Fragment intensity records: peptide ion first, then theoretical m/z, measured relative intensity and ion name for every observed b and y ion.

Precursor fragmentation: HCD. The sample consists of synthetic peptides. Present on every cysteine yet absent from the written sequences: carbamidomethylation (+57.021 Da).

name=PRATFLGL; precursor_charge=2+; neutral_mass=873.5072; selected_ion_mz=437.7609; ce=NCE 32
m/z                Relative intensity annotation
--------------------------------------------------------
132.102            58                 y1
189.123            67                 y2
213.627            1                  b4++
254.161            8                  b2
287.161            1                  b5++
302.207            2                  y3
325.198            2                  b3
426.246            15                 b4
573.314            100                b5
686.398            54                 b6
743.420            52                 b7
777.462            1                  y7
//

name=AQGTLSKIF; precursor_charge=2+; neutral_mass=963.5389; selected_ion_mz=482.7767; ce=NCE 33
m/z                Relative intensity annotation
--------------------------------------------------------
166.086            54                 y1
200.103            100                b2
257.124            17                 b3
279.170            19                 y2
358.172            7                  b4
407.265            31                 y3
471.256            4                  b5
494.297            42                 y4
558.288            6                  b6
607.381            16                 y5
686.383            10                 b7
708.429            7                  y6
765.451            49                 y7
799.467            12                 b8
//

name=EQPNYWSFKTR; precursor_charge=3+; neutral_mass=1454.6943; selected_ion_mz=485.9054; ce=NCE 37
m/z                Relative intensity annotation
--------------------------------------------------------
175.119            25                 y1
258.108            7                  b2
276.167            22                 y2
319.685            6                  y5++
355.161            4                  b3
404.262            22                 y3
412.724            7                  y6++
494.256            8                  y7++
551.330            23                 y4
599.804            5                  y9++
638.362            100                y5
824.441            72                 y6
987.505            44                 y7
1101.548           32                 y8
//